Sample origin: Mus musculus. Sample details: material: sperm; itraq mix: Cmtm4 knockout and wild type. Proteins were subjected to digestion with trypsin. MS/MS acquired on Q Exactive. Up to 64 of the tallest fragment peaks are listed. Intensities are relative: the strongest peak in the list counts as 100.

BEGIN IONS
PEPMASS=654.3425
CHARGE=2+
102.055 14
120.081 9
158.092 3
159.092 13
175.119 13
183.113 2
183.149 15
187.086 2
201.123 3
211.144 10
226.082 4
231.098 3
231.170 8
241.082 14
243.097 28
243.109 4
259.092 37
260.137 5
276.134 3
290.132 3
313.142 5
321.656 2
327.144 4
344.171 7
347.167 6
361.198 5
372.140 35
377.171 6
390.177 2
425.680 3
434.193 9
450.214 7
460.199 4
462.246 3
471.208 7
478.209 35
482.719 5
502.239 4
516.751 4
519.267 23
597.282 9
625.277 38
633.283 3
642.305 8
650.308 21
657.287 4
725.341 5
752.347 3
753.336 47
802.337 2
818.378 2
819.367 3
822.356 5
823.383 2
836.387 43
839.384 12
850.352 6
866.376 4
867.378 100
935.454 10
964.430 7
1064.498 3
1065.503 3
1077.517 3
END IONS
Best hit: [iTRAQ4plex]-DSMFQNPLIV
Confidence in the match: 0.99
Next best: none close
Mods: an iTRAQ 4-plex tag on the N-terminus; Matched intensity: 43%; Protein: Cilia- and flagella-associated protein 77 (Cfap77, A0A087WRI3); Taxon: Mus musculus; Cleavage: one end was not made by the enzyme
Marked peaks: 120.081 -> immonium F | 231.170 -> y2 | 260.137 -> b1 | 347.167 -> b2 | 390.177 -> int(FQN) | 450.214 -> a3 | 460.199 -> b3-18 | 478.209 -> b3 | 597.282 -> a4 | 625.277 -> b4 | 725.341 -> a5 | 753.336 -> b5 | 839.384 -> a6 | 850.352 -> b6-17 | 867.378 -> b6 | 964.430 -> b7 | 1077.517 -> b8